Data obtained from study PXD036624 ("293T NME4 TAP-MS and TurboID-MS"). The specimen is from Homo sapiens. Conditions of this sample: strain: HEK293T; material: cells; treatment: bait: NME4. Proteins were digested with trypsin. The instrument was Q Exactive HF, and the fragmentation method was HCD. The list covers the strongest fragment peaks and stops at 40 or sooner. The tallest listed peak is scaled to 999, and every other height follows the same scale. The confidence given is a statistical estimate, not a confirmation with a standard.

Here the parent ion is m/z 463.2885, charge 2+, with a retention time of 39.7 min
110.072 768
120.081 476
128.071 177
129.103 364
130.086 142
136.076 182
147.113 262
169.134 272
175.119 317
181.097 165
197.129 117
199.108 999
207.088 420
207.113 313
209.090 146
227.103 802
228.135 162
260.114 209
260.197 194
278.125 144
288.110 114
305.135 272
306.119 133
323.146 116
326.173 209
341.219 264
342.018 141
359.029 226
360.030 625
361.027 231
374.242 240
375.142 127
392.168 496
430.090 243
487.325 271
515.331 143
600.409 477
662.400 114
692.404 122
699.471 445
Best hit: (+26)-EAVLLNLK (0.85)
Precursor error: -2.1 ppm
Share of listed intensity explained: 43%
Cleavages seen: 6 of 7
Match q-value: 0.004
Taxon: Homo sapiens
Precursor neutral mass: 924.562 Da
Residues whose order the peaks leave open: E1-A2
Identified fragments: 128.071 is a1, 129.103 is y1-H2O, 130.086 is y1-NH3, 147.113 is y1, 199.108 is a2, 209.090 is b2-H2O, 227.103 is b2, 260.197 is y2, 326.173 is b3, 341.219 is int LLN, 374.242 is y3, 487.325 is y4, 600.409 is y5, 699.471 is y6